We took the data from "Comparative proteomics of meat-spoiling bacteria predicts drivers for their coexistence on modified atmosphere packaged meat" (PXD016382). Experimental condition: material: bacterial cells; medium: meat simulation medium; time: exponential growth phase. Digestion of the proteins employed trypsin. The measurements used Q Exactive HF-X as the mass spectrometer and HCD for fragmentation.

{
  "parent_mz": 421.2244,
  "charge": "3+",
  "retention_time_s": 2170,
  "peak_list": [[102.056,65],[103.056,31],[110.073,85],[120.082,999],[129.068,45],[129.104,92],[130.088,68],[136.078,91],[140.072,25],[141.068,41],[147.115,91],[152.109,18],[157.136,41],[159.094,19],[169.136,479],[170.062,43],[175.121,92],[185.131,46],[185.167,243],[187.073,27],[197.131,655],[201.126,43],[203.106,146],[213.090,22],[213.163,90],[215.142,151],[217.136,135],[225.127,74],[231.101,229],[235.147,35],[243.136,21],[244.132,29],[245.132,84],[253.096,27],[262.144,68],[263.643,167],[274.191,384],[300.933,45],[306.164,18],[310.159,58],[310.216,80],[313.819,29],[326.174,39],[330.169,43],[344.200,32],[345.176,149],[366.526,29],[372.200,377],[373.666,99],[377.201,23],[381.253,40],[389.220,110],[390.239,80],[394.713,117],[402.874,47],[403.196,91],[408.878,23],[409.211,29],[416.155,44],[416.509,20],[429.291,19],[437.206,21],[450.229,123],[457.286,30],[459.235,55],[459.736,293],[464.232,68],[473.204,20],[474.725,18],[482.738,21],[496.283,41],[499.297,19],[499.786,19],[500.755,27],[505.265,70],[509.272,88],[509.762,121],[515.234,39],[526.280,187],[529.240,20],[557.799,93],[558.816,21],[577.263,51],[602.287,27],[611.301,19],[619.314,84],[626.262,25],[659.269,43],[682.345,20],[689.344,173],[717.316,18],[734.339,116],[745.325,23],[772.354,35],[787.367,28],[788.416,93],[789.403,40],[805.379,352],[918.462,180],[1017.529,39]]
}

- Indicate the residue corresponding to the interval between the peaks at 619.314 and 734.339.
  The difference is 115.025, which corresponds to aspartate (D), residue mass 115.027.

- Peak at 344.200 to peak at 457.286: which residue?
  Taking the difference yields 113.086, in agreement with leucine or isoleucine (L/I), residue mass 113.084.

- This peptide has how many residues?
  Number of residues: 11.

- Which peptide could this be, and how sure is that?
  FPVIADNDKDK, secure, 99%

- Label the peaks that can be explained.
  147.12: y1
262.14: y2
390.24: y3
505.27: y4
619.31: y5
310.16: y5++
734.34: y6
805.38: y7
403.20: y7++
918.46: y8
459.74: y8++
1017.53: y9
509.27: y9++
557.80: y10++
372.20: y10+++
245.13: b2
344.20: b3
457.29: b4
129.10: y1-H2O
130.09: y1-NH3
244.13: y2-H2O
602.29: y5-NH3
717.32: y6-NH3
787.37: y7-H2O
217.14: a2
429.29: a4
310.22: int. PVI
381.25: int. PVIA
473.20: int. DNDK
496.28: int. PVIAD
120.08: imm. F